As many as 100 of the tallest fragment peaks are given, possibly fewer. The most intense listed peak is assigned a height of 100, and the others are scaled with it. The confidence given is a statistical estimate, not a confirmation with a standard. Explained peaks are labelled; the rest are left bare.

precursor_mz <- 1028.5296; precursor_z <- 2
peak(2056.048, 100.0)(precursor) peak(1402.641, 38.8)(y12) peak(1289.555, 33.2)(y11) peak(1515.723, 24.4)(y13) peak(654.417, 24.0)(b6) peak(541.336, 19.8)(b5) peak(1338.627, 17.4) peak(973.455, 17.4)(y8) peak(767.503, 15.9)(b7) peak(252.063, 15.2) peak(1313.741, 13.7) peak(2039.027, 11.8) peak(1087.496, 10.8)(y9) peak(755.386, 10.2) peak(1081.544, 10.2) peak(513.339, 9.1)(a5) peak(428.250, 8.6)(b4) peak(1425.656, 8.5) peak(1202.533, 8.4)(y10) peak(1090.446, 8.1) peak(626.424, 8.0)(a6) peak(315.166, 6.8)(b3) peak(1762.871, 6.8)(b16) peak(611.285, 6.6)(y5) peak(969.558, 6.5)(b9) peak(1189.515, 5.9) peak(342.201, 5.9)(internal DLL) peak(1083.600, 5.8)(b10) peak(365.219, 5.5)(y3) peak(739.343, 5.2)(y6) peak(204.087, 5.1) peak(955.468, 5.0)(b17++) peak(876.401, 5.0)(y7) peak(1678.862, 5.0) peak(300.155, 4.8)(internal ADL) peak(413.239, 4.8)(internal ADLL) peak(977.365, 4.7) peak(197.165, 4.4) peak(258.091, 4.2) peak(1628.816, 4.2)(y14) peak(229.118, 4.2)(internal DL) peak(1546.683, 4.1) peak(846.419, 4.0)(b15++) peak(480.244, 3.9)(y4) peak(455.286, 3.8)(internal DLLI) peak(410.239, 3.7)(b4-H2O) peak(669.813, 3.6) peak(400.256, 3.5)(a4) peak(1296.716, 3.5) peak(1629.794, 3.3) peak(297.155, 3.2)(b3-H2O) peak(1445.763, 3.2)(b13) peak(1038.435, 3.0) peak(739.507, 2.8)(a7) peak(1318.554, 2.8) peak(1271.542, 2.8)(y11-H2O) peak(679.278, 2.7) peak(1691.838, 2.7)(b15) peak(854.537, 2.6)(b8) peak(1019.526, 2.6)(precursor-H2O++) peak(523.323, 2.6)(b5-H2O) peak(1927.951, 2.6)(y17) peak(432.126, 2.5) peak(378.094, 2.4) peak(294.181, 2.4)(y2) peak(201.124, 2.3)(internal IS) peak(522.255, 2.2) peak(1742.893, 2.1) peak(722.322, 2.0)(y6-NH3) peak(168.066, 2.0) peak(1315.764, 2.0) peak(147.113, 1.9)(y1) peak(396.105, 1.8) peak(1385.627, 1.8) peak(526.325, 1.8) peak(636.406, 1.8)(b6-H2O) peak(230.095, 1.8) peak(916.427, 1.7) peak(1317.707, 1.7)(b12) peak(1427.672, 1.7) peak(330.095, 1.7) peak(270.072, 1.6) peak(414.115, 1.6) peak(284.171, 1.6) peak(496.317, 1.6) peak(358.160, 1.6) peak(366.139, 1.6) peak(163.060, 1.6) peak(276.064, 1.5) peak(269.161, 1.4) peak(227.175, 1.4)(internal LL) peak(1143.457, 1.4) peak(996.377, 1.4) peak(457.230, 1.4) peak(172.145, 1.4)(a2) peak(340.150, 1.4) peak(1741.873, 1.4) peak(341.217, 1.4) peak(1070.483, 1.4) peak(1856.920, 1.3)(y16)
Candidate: KADLLIISDNPHQMDAFK 99%
Modified residues: none
Elemental formula: C91H146N24O28S
Monoisotopic mass: 2055.0459 Da
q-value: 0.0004
Order not shown by the fragments: none

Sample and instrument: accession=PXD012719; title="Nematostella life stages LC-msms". Biological source: Nematostella vectensis. Protease used: trypsin. Spectrometer: Q Exactive. Charge deconvolution was applied to those fragments whose charge was readable.